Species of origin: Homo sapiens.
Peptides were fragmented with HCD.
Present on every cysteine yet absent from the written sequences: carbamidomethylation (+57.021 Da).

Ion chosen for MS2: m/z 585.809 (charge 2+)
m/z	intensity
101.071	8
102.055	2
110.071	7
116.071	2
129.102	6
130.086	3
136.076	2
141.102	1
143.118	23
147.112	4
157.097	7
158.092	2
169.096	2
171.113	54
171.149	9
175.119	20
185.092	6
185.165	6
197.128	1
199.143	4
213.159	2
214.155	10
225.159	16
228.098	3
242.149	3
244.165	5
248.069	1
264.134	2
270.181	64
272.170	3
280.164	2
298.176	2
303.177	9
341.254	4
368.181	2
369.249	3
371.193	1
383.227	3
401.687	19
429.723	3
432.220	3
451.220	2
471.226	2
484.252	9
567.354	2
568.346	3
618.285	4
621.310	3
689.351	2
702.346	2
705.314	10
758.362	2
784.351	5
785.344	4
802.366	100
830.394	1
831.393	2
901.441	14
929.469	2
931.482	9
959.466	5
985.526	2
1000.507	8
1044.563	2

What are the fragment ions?
175.119	y1
303.177	y2
432.220	y3
618.285	y5
705.314	y6
802.366	y7
401.687	y7++
901.441	y8
451.220	y8++
1000.507	y9
171.113	b2
270.181	b3
369.249	b4
158.092	y1-NH3
784.351	y7-H2O
785.344	y7-NH3
143.118	a2
341.254	a4
157.097	int(PS-CO)
171.149	int(VV-CO)
185.092	int(PS)
197.128	int(VP)
199.143	int(VV)
383.227	int(VVPS)
101.071	imm Q
102.055	imm E

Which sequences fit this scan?
AVVVPSGQ[Deamidated]EQR (near certain, 99%)

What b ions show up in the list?
b2, b3 and b4.

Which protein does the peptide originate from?
HLA class I histocompatibility antigen, C alpha chain (HLA-C, P10321), residues 270 to 280.